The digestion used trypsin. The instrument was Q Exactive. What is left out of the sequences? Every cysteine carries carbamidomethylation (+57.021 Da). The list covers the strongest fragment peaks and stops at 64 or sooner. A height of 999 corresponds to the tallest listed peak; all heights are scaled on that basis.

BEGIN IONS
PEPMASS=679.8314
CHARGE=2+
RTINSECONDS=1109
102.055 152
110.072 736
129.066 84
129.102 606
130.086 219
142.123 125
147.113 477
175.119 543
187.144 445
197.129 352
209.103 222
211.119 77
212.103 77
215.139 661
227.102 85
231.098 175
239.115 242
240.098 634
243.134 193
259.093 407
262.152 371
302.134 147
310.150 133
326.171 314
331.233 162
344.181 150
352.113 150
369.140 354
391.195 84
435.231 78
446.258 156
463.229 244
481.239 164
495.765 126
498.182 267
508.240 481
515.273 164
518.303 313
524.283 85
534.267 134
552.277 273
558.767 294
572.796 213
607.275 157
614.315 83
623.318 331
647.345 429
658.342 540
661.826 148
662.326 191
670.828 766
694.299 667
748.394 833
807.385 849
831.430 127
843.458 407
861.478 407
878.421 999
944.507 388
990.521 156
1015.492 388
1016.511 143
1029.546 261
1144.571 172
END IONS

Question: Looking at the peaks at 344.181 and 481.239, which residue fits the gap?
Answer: The gap equals 137.058 and corresponds to histidine (H), which has a residue mass of 137.059.

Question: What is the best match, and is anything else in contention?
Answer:
- ELTHALSSEESR	99%

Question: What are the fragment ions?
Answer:
878.421  y8
807.385  y7
670.828  prec-H2O++
110.072  Imm-H
694.299  y6
215.139  a2
175.119  y1
508.240  y9++
647.345  b6-H2O
259.093  internal-EE
262.152  y2
326.171  b3-H2O
558.767  y10++
552.277  b5
463.229  b4-H2O
239.115  internal-TH
209.103  internal-HA
243.134  b2
231.098  internal-EE-CO
481.239  b4
102.055  a1
344.181  b3
534.267  b5-H2O
310.150  internal-THA
524.283  a5
391.195  y3
211.119  internal-TH-CO

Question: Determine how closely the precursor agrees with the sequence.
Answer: The deviation from the calculated m/z of 679.8310 is +0.6 ppm.

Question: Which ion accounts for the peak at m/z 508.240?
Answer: The signal at m/z 508.240 corresponds to y9++, namely the last 9 residues (HALSSEESR), charge 2+.

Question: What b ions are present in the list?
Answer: b2, b3, b4 and b5.

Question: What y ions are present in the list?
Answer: y1, y2, y3, y6, y7, y8, y9 and y10.